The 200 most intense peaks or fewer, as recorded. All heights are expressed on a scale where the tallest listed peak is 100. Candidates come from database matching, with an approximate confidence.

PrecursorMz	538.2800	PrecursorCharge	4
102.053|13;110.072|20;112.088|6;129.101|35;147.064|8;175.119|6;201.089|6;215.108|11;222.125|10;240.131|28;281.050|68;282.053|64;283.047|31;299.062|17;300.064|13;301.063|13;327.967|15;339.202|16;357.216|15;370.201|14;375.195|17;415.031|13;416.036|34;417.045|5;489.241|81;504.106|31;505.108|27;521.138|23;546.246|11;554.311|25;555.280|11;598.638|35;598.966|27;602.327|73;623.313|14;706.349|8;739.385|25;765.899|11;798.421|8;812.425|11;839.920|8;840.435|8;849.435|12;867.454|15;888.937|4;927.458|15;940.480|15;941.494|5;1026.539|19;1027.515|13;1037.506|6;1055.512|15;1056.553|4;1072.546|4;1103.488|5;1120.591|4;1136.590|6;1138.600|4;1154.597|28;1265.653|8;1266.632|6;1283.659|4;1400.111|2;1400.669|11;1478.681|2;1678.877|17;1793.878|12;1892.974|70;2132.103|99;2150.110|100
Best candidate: EKVDALNREVEQHLNAER (99%)
Modified residues: none
Elemental formula: C89H148N30O32
Theoretical neutral mass: 2149.0876 Da
Precursor error: +1.5 ppm
Share of listed intensity explained: 39%
Cleavages seen: 10 of 17
Protein: Testis specific 10 (TSGA10, A0A8D1HWX1)
Residues: 651-668
Species: Sus scrofa
Order not fixed by the main ion series: E1-K2, A5-V10, A16-E17
Ions assigned: 102.053: a1 | 110.072: immonium H | 112.088: immonium R-NH3 | 175.119: y1 | 240.131: b2-H2O | 339.202: b3-H2O | 357.216: b3 | 370.201: y6^2+ | 375.195: y3 | 489.241: y4 | 598.638: y15^3+ | 602.327: y5 | 706.349: b12^2+ | 739.385: y6 | 765.899: b13-H2O^2+ | 839.920: y14^2+ | 849.435: y7-H2O | 867.454: y7 | 888.937: y15-NH3^2+ | 1136.590: b10-H2O | 1154.597: b10 | 1265.653: b11-H2O | 1266.632: b11-NH3 | 1283.659: b11 | 1678.877: y14 | 1793.878: y15 | 1892.974: y16

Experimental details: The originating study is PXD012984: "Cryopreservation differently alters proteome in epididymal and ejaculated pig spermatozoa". Sample origin: Sus scrofa domesticus. The sample: material: spermatozoa. The proteins were cleaved with trypsin. Note that the instrument was TripleTOF 5600.